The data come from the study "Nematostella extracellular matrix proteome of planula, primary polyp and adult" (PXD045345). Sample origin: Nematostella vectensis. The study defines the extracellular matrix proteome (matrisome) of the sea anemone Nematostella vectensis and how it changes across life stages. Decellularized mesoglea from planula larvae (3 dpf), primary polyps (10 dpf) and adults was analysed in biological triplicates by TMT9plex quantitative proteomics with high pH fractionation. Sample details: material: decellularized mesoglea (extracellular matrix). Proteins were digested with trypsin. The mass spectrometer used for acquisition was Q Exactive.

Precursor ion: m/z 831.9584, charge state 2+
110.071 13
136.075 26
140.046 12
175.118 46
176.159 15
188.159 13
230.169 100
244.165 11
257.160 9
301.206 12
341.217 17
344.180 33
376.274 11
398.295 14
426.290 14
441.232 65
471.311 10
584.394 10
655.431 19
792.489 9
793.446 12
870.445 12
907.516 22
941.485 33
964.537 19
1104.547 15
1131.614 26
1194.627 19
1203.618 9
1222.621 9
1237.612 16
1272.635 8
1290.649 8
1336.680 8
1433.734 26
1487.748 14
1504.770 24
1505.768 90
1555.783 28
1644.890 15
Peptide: [TMT6plex]-PVNNSEAYVSVVR - very likely
Mods: a TMT 6/10/11-plex tag on the N-terminus | Elemental formula: C70[13C]4H120N19[15N]O23 | Theoretical neutral mass: 1661.8940 Da | Share of listed intensity explained: 38% | Bonds covered: 8 of 12 | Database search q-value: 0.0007 | Protein: Decapping nuclease (NEMVEDRAFT_v1g143699, A7T2Z4) | Neutral mass: 1661.902 Da | Specificity: one end was not made by the enzyme | Order not fixed by the main ion series: N3-E6
Peak identities: 230.169 whole tag | 175.118 y1 | 941.485 b7 | 136.075 imm(Y) | 1237.612 y11 | 1104.547 b8 | 398.295 a2 | 426.290 b2 | 793.446 y7 | 870.445 b6 | 257.160 y2-NH3 | 1203.618 b9 | 1272.635 b10-H2O | 1290.649 b10 | 1336.680 y12